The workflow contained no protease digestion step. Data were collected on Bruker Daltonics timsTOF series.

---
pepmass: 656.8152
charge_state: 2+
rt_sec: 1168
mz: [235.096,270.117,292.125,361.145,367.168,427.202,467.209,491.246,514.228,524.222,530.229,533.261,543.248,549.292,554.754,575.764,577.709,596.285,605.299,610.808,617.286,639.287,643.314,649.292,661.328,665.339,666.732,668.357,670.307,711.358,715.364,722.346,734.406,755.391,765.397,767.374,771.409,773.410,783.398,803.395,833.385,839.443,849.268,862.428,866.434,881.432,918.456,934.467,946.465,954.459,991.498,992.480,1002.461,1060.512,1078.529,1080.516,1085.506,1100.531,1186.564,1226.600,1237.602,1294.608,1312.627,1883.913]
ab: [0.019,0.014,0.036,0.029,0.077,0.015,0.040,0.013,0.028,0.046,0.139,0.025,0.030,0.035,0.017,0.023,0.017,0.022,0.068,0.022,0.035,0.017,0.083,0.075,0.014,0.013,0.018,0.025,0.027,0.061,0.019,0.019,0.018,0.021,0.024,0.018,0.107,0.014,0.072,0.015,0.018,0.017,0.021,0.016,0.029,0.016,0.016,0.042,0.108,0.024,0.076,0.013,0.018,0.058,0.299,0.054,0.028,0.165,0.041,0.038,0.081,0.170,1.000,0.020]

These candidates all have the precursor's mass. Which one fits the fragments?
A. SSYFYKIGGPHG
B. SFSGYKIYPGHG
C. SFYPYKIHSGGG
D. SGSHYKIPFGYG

Choice B, SFSGYKIYPGHG.

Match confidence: 99%
Peak labels: {"270.117": "y3", "292.125": "internal FSG", "361.145": "b4-H2O", "367.168": "y4", "530.229": "y5", "643.314": "y6", "670.307": "b6", "755.391": "a7", "765.397": "b7-H2O", "771.409": "y7", "783.398": "b7", "918.456": "a8", "934.467": "y8", "946.465": "b8", "991.498": "y9", "1060.512": "y10-H2O", "1078.529": "y10", "1100.531": "b10", "1237.602": "b11", "1312.627": "precursor"}